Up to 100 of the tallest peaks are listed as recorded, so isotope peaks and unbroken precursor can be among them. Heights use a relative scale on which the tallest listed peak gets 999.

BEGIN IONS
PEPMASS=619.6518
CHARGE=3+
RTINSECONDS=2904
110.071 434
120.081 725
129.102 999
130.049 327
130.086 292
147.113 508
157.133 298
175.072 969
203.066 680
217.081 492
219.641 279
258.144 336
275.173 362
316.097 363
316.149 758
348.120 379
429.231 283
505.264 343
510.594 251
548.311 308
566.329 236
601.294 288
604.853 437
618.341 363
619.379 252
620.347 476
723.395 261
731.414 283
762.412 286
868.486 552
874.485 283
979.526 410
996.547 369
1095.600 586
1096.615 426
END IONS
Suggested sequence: DSMTDVIVQHLITEQK
Probability correct: 0.99
Elemental formula: C79H133N21O28S
Share of listed intensity explained: 66%
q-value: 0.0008
Protein: Intraflagellar transport protein 122 homolog (IFT122, Q9HBG6)
Protein positions: 367-382
Species: Homo sapiens
Neutral mass: 1855.934 Da
Order taken from the database: D1-S2, M3-V6, H10-I12, T13-E14
Ions assigned:
mz,ion
147.113,y1
275.173,y2
505.264,y4
868.486,y7
996.547,y8
1095.600,y9
548.311,y9++
604.853,y10++
203.066,b2
129.102,y1-H2O
130.086,y1-NH3
258.144,y2-NH3
979.526,y8-NH3
316.097,b3-H2O
175.072,a2
217.081,int(TD)
316.149,int(TDV)
348.120,int(MTD)
429.231,int(TDVI)
110.071,imm(H)

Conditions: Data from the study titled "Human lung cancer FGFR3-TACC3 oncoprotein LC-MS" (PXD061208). Source organism: Homo sapiens. Conditions of this sample: strain: A549; material: cell lysate immunoprecipitate; genotype: FGFR3 overexpression; extract: anti-FLAG immunoprecipitation. Digestion of the proteins employed trypsin. Instrument used: Orbitrap Exploris 480. Fragmentation used: HCD.